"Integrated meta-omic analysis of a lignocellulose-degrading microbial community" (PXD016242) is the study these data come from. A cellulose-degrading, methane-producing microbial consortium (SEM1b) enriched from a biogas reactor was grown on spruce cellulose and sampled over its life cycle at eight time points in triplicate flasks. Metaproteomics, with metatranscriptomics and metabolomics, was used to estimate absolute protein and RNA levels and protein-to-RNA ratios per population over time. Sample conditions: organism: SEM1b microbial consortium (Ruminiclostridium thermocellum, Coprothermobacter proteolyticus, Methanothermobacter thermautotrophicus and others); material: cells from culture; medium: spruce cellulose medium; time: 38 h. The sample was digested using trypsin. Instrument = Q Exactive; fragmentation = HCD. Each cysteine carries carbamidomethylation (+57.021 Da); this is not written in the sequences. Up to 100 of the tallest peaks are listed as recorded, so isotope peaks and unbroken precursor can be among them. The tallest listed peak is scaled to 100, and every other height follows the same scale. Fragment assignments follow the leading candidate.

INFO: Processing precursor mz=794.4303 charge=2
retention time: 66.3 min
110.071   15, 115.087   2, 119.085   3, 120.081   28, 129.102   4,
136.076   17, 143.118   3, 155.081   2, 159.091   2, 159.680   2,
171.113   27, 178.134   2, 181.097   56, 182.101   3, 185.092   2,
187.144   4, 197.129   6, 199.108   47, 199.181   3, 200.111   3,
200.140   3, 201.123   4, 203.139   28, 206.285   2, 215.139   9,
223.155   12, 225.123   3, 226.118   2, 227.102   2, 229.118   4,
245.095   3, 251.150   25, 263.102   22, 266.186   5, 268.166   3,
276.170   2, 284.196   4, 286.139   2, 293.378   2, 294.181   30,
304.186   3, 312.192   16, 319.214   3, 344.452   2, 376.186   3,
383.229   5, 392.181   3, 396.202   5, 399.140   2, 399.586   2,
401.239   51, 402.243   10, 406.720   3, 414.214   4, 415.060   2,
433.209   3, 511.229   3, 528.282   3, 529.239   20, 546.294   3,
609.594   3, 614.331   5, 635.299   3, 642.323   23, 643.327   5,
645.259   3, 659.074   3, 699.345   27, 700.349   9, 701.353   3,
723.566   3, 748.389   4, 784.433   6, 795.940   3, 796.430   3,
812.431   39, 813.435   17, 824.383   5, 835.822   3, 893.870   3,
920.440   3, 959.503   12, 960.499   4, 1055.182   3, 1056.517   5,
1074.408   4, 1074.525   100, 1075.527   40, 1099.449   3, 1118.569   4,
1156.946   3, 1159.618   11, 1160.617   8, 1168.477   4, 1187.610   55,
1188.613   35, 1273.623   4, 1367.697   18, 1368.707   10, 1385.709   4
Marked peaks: y2 at 203.139 | y3 at 304.186 | y4 at 401.239 | b2 at 251.150 | b3 at 414.214 | b4 at 529.239 | b5 at 642.323 | b6 at 699.345 | b7 at 812.431 | b7++ at 406.720 | b8 at 959.503 | b9 at 1074.525 | b10 at 1187.610 | b12 at 1385.709 | y4-H2O at 383.229 | b3-H2O at 396.202 | b4-H2O at 511.229 | b9-H2O at 1056.517 | b12-H2O at 1367.697 | a2 at 223.155 | a5 at 614.331 | a7 at 784.433 | a10 at 1159.618 | int. LG-CO at 143.118 | int. LG at 171.113 | int. PT-H2O at 181.097 | int. TI-CO at 187.144 | int. TI-H2O at 197.129 | int. PT at 199.108 | int. DL-CO at 201.123 | int. TI at 215.139 | int. DL at 229.118 | int. FD at 263.102 | int. LGL at 284.196 | int. DLG at 286.139 | int. LPT-H2O at 294.181 | int. LPT at 312.192 | int. LFD at 376.186 | int. LYD at 392.181 | int. GLFD at 433.209 | imm(H) at 110.071 | imm(F) at 120.081 | imm(Y) at 136.076 | int. PT-H2O 13C at 182.101 | int. PT 13C at 200.111 | y4 13C at 402.243 | b5 13C at 643.327 | b6 13C at 700.349 | b6 13C2 at 701.353 | b7 13C at 813.435 | b8 13C at 960.499 | b9 13C at 1075.527 | a10 13C at 1160.617 | b10 13C at 1188.613 | b12-H2O 13C at 1368.707
ID: HLYDLGLFDLPTIA [0.99]
Formula: C76H114N16O21
Calculated mass: 1586.8344 Da
Error: +7.3 ppm
Backbone bonds with an ion: 11 of 13
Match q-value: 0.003
Protein: 5-methylthioadenosine/S-adenosylhomocysteine deaminase (mtaD, L7VN71)
Taxon: Thermoclostridium stercorarium